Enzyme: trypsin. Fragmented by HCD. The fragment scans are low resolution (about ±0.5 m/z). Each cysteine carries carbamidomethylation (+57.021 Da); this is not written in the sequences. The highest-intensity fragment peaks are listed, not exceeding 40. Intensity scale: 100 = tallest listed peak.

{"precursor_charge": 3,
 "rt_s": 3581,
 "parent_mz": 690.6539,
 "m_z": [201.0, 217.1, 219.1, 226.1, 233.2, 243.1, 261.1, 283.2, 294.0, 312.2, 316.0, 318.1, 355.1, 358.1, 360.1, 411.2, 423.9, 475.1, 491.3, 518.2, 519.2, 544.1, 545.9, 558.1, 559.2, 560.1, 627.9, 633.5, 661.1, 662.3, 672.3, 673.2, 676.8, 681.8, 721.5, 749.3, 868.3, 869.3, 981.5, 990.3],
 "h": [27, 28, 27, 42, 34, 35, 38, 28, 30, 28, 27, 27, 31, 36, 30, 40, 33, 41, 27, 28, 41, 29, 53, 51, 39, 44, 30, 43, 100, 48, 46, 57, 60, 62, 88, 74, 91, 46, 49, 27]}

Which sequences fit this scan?
* ESIPDM(ox)DADVLFYFTYK, 99%

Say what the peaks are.
b2 = 217.1, b3-18 = 312.2, y3 = 411.2, y7^2 = 491.3, y4 = 558.1, y5 = 721.5, y6 = 868.3, y6 13C = 869.3, y7 = 981.5, b9 = 990.3

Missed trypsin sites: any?
No site was missed.

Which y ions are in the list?
y3, y4, y5, y6 and y7.

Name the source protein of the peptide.
Probable siderophore-binding lipoprotein YfiY (yfiY, O31567), residues 246 to 262.